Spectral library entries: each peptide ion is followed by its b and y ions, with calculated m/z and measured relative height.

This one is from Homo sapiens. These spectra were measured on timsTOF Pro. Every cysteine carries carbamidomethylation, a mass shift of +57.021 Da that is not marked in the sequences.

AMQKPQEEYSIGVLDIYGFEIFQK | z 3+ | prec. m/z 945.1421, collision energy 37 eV
-----
731.356 ... 999 b13^2
686.861 ... 939 y11^2
1031.520 ... 840 y8
664.366 ... 827 y5
681.822 ... 800 b12^2
845.411 ... 780 b15^2
811.435 ... 728 y6
422.240 ... 688 y3
1011.017 ... 681 y17^2
516.263 ... 661 y8^2
1252.141 ... 648 y21^2
275.171 ... 615 y2
868.456 ... 609 y7
1144.604 ... 609 y9
630.319 ... 596 y10^2
535.324 ... 562 y4
1305.614 ... 562 b11
983.485 ... 476 b17^2
1150.051 ... 437 b20^2
1259.631 ... 397 y10
946.496 ... 370 y16^2
1372.715 ... 364 y11
1528.805 ... 331 y13
1316.171 ... 304 y22^2
1192.530 ... 265 b10
1471.783 ... 66 y12
-----

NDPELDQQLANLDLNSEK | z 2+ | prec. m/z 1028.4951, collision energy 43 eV
-----
1116.589 ... 999 y10
932.468 ... 661 y8
590.314 ... 654 y5
456.173 ... 481 b4
812.342 ... 417 b7
569.257 ... 402 b5
1466.676 ... 388 b13
1372.707 ... 302 y12
1244.648 ... 244 y11
940.401 ... 137 b8
1053.485 ... 72 b9
-----

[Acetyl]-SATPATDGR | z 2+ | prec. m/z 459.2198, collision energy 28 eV
-----
347.167 ... 999 y3
448.215 ... 858 y4
717.353 ... 852 y7
399.187 ... 711 b4
232.140 ... 677 y2
571.272 ... 577 b6
-----

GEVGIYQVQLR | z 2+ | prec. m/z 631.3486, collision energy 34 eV
-----
806.452 ... 999 y6
343.161 ... 622 b4
416.262 ... 547 y3
919.536 ... 496 y7
643.389 ... 490 y5
976.557 ... 440 y8
515.330 ... 421 y4
1075.626 ... 352 y9
-----

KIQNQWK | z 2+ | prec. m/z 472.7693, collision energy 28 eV
-----
703.352 ... 999 y5
816.436 ... 764 y6
612.346 ... 625 b5
461.251 ... 573 y3
798.426 ... 556 b6
484.288 ... 521 b4
575.294 ... 87 y4
-----

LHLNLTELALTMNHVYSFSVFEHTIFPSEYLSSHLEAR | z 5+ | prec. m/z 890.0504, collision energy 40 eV
-----
875.444 ... 999 y15^2
467.771 ... 586 b8^2
625.342 ... 567 y5
488.283 ... 519 y4
1118.657 ... 461 b10
850.961 ... 451 b15^2
768.378 ... 442 y13^2
799.406 ... 413 y7
912.490 ... 403 y8
364.234 ... 351 b3
694.844 ... 351 y12^2
591.361 ... 317 b5
934.536 ... 240 b8
1093.059 ... 230 b19^2
821.452 ... 211 b7
712.374 ... 202 y6
-----

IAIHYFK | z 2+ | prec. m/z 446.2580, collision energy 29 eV
-----
457.245 ... 999 y3
594.303 ... 859 y4
778.425 ... 595 y6
435.271 ... 573 b4
598.335 ... 543 b5
707.388 ... 543 y5
294.181 ... 521 y2
-----

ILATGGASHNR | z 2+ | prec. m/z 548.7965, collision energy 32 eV
-----
641.311 ... 999 y6
698.333 ... 953 y7
870.418 ... 770 y9
983.502 ... 605 y10
799.381 ... 266 y8
-----

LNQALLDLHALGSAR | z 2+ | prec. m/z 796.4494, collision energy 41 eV
-----
427.230 ... 999 b4
574.331 ... 708 y6
1052.585 ... 644 y10
939.501 ... 616 y9
1165.669 ... 513 y11
824.474 ... 494 y8
540.314 ... 488 b5
1236.706 ... 405 y12
390.210 ... 402 y4
356.193 ... 397 b3
711.390 ... 352 y7
768.425 ... 352 b7
653.398 ... 247 b6
333.188 ... 241 y3
503.294 ... 230 y5
881.509 ... 169 b8
228.134 ... 153 b2
1018.568 ... 142 b9
1202.689 ... 122 b11
1364.765 ... 58 y13
1089.605 ... 55 b10
-----

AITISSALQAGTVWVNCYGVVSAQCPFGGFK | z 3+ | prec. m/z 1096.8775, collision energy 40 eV
-----
677.335 ... 999 y13^2
1197.572 ... 910 y11
1213.679 ... 760 b13
486.292 ... 634 b5
885.504 ... 619 b9
757.445 ... 611 b8
1358.654 ... 611 y25^2
644.361 ... 574 b7
895.903 ... 552 y16^2
940.435 ... 537 y8
812.376 ... 507 y7
945.437 ... 507 y17^2
1013.563 ... 492 b11
652.345 ... 477 y6
1011.472 ... 455 y9
1296.641 ... 447 y12
956.541 ... 418 b10
1098.504 ... 410 y10
1038.477 ... 373 y18^2
1353.662 ... 350 y13
1498.826 ... 67 b15
-----